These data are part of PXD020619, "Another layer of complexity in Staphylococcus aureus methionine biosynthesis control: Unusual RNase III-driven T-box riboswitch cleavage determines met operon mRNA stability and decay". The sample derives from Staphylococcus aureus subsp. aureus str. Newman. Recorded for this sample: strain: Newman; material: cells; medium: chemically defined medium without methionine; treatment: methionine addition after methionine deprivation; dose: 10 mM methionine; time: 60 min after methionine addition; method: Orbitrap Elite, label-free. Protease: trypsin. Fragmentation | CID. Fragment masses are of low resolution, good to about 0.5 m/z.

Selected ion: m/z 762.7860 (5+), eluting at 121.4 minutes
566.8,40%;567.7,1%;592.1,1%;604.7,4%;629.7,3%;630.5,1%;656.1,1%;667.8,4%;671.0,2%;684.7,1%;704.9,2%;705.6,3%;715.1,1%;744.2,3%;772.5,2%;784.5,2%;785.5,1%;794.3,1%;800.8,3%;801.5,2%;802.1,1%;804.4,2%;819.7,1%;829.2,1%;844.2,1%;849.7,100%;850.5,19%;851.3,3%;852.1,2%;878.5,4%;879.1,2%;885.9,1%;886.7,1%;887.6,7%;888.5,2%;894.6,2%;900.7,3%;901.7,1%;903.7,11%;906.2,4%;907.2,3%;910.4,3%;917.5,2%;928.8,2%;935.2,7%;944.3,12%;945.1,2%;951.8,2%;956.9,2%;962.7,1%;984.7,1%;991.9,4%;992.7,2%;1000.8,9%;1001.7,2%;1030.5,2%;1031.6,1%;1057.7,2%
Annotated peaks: y8 903.7, y16++ 849.7, b18++ 944.3, b19++ 1000.8
Assignment: VTVDVGIAEAKPEDYDALLIPGGFSPDHLRGDTEGR
Est. probability: 90%
Modifications: none
Chemical formula: C167H261N45O57
Mass error: +0.7 ppm
Matched intensity: 43%
Bonds covered: 4 of 35
Organism: Staphylococcus aureus
Neutral mass: 3808.894 Da